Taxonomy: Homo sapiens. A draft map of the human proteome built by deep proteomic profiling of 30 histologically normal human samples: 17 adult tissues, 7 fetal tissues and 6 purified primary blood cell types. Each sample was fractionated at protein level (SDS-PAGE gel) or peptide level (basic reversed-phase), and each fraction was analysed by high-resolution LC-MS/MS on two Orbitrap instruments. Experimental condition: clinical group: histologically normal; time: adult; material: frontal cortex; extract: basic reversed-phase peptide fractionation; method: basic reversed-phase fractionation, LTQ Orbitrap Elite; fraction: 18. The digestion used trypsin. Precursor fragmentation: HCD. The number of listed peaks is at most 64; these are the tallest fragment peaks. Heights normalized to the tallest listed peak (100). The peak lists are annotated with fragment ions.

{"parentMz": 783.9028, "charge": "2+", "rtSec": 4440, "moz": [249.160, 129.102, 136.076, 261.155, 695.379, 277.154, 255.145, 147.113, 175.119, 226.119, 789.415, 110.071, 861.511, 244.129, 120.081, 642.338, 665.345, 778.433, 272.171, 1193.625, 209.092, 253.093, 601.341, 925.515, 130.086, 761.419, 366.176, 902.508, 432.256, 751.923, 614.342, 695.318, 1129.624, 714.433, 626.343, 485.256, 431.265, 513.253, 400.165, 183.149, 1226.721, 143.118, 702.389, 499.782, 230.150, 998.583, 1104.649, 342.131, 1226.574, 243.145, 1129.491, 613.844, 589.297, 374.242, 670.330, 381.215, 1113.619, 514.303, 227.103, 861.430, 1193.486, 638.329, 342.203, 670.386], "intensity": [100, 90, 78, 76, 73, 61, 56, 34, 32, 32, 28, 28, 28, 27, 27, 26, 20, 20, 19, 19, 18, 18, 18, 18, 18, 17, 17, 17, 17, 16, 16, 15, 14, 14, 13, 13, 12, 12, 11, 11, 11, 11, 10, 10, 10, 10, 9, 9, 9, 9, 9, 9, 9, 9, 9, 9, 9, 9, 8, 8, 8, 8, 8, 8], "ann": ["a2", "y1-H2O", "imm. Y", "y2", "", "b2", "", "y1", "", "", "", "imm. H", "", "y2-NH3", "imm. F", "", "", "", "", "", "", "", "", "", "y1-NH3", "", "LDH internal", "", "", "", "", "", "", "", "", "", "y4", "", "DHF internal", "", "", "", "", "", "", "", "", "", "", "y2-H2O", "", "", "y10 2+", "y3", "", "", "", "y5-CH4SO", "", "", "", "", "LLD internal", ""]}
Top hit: YLLDHFLSM[Oxidation]GINK
Reliability: 99%
Intensity explained: 45%
Measured neutral mass: 1565.791 Da